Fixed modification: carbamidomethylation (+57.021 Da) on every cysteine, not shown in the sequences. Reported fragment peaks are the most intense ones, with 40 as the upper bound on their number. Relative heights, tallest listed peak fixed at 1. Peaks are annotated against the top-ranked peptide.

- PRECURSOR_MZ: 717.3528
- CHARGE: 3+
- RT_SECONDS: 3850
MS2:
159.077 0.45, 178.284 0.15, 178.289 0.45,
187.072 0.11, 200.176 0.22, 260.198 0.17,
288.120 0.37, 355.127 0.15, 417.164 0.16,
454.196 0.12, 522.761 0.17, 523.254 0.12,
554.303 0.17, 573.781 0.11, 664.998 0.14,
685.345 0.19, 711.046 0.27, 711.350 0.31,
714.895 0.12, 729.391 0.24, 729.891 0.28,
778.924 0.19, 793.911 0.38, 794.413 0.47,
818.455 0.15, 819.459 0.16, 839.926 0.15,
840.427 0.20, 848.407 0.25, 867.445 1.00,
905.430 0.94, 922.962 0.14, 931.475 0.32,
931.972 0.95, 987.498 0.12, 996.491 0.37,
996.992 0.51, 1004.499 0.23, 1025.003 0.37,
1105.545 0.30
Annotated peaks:
m/z 260.198: y(2)
m/z 554.303: y(4)
m/z 685.345: y(5)
m/z 848.407: y(6)
m/z 905.430: y(7)
m/z 1004.499: y(8)
m/z 1105.545: y(9)
m/z 729.391: y(12)(2+)
m/z 793.911: y(13)(2+)
m/z 867.445: y(14)(2+)
m/z 931.972: y(15)(2+)
m/z 996.491: y(16)(2+)
m/z 1025.003: y(17)(2+)
m/z 159.077: b(2)
m/z 288.120: b(3)
m/z 417.164: b(4)
m/z 523.254: b(9)(2+)
m/z 573.781: b(10)(2+)
m/z 922.962: y(15)-18(2+)
m/z 711.350: precursor-18(3+)
m/z 187.072: internal GE
m/z 729.891: y(12)(2+) M+1
m/z 794.413: y(13)(2+) M+1
m/z 996.992: y(16)(2+) M+1
Candidate: TGEQ[Deamidated]FERPVTVGYMYMLK
Confidence in the match: very strong, 99%
Modified residues: deamidation on Q4; Elemental formula: C97H148N22O29S2; Monoisotopic mass: 2149.0224 Da; Precursor mass error: +6.6 ppm; Matched intensity: 74%; Protein's organism: Escherichia coli; Observed mass: 2149.037 Da; Residues whose order the peaks leave open: R7-V9, Y15-M16, L17-K18

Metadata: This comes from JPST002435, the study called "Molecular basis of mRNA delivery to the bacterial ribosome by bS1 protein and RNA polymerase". Sample species: Escherichia coli. Sample details: fraction: peptide SEC fraction 8. Digestion: trypsin. Acquired on Orbitrap Fusion Lumos with HCD.